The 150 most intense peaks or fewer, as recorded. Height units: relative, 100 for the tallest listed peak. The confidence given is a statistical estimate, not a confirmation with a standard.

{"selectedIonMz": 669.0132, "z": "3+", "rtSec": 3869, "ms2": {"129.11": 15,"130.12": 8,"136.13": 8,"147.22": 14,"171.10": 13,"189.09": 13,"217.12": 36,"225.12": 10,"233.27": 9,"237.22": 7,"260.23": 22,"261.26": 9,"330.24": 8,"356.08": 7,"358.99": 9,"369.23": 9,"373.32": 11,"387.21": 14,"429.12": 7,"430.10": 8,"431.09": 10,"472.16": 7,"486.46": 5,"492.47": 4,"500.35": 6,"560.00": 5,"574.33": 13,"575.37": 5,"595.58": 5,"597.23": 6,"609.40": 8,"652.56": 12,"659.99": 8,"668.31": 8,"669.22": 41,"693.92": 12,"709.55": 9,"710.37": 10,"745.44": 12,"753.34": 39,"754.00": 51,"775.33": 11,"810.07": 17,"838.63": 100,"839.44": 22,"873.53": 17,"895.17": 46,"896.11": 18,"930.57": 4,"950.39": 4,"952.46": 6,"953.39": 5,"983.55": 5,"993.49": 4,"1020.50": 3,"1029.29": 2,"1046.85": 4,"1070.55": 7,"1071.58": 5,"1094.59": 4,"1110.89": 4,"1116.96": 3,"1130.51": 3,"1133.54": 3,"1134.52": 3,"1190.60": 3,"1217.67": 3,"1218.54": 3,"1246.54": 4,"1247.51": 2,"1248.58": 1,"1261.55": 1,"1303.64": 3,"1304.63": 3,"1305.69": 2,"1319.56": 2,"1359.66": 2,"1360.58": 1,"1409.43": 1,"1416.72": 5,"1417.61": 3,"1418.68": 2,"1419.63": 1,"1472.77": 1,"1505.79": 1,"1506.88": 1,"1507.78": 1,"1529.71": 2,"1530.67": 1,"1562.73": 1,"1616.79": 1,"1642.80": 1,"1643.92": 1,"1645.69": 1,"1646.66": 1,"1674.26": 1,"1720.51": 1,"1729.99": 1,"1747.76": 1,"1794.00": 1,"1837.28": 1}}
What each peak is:
147.22  y1
260.23  y2
373.32  y3
486.46  y4
983.55  y9
492.47  y9²⁺
1070.55  y10
1217.67  y11
609.40  y11²⁺
1304.63  y12
1505.79  y14
753.34  y14²⁺
810.07  y15²⁺
838.63  y16²⁺
895.17  y17²⁺
952.46  y18²⁺
217.12  b2
330.24  b3
387.21  b4
500.35  b5
1246.54  b12
873.53  b17²⁺
129.11  y1-H2O
369.23  b4-H2O
189.09  a2
1071.58  y10+i
1247.51  b12+i
1305.69  y12+i
1506.88  y14+i
Possible sequences: {"TDLGISNSFSHSSGELLIK": 0.99}
Modifications: none | Explained intensity: 49% | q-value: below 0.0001 | Taxon: Mus musculus | Measured neutral mass: 2004.018 Da | Order taken from the database: S6-N7, H11-S12, S13-E15

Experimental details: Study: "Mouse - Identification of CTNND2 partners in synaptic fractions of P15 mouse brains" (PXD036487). The sample derives from Mus musculus. The sample: strain: Swiss; material: brain synaptic membrane fraction; time: postnatal day 15. Proteolysis was carried out with trypsin. The measurements used Orbitrap Fusion as the mass spectrometer and HCD for fragmentation. Fragment masses are of low resolution, good to about 0.5 m/z.